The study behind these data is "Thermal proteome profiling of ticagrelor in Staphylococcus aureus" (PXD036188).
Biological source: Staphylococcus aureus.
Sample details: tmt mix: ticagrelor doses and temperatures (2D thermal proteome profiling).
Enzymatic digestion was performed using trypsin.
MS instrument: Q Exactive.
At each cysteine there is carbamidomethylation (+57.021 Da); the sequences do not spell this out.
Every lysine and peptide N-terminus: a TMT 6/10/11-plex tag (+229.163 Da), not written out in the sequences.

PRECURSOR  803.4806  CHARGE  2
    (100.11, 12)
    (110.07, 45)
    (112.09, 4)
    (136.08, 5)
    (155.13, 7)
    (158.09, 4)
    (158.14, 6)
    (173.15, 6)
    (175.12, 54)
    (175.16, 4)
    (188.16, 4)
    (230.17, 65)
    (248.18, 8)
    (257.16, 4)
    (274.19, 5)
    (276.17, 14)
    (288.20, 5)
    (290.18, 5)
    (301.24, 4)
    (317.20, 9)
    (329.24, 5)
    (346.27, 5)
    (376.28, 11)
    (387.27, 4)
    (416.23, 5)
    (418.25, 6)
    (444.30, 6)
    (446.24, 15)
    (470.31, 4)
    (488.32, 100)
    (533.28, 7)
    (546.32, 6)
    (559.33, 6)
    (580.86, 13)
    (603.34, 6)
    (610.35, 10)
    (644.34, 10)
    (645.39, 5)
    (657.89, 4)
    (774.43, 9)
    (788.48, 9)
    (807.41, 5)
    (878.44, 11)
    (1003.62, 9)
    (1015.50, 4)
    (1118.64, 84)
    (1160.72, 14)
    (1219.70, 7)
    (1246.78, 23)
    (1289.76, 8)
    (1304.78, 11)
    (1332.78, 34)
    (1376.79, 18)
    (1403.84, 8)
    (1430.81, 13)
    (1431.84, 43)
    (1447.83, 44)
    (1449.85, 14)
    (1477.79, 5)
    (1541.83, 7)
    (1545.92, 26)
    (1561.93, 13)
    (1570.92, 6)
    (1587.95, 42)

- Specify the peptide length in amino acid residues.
  10 residues.

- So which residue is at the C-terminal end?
  The residue is arginine (R).

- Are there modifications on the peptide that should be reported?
  No, none to report.

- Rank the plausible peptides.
  SESLKDTLVR [0.99]

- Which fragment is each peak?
  y1+ at 175.12 | y2+ at 274.19 | y3+ at 387.27 | y4+ at 488.32 | y5+ at 603.34 | y8+ at 1160.72 | y8++ at 580.86 | y9+ at 1289.76 | y9++ at 645.39 | b1+ at 317.20 | b2+ at 446.24 | b3+ at 533.28 | b5+ at 1003.62 | b6+ at 1118.64 | b7+ at 1219.70 | b7++ at 610.35 | b8+ at 1332.78 | b9+ at 1431.84 | y1-NH3+ at 158.09 | y2-NH3+ at 257.16 | y4-H2O+ at 470.31 | b8-H2O++ at 657.89 | a2+ at 418.25 | a8+ at 1304.78 | a9+ at 1403.84 | immonium R-NH3 at 112.09 | tag ion at 230.17